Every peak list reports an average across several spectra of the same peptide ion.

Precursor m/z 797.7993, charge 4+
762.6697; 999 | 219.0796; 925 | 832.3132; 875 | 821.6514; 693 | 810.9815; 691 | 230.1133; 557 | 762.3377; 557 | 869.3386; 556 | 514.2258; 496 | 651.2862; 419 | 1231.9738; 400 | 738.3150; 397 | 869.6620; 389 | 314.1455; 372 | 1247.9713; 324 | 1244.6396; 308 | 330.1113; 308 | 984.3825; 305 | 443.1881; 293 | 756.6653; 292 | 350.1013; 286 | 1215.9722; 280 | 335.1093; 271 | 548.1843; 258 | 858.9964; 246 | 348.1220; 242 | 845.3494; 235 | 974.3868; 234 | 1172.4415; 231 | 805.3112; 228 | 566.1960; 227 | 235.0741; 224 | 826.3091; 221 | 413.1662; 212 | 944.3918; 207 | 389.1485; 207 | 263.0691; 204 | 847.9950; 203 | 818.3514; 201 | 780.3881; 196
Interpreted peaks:
219.0796,b2
832.3132,y23(3+)
514.2258,y5
651.2862,y6
738.3150,y7
314.1455,y3
1247.9713,y23(2+)
330.1113,int DMT-H2O
984.3825,y9
443.1881,y4
1215.9722,y23-CH4SO(2+)
548.1843,b5-H2O
348.1220,int DMT
566.1960,b5
413.1662,int PEGE
Putative peptide: SMDMTQPEGEHSAHEGM(+15.99)EGM(+15.99)DMSHAESAH (uncertain); or SM(+15.99)DM(+15.99)TQPEGEHSAHEGMEGMDMSHAESAH (outside chance); or SM(+15.99)DMTQPEGEHSAHEGM(+15.99)EGMDMSHAESAH (outside chance)
Source protein: Cytochrome bo(3) ubiquinol oxidase subunit 2 (cyoA, P0ABJ1)
Location: 287-315
Species: Escherichia coli

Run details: Source species: Escherichia coli. Fragmentation was done with HCD.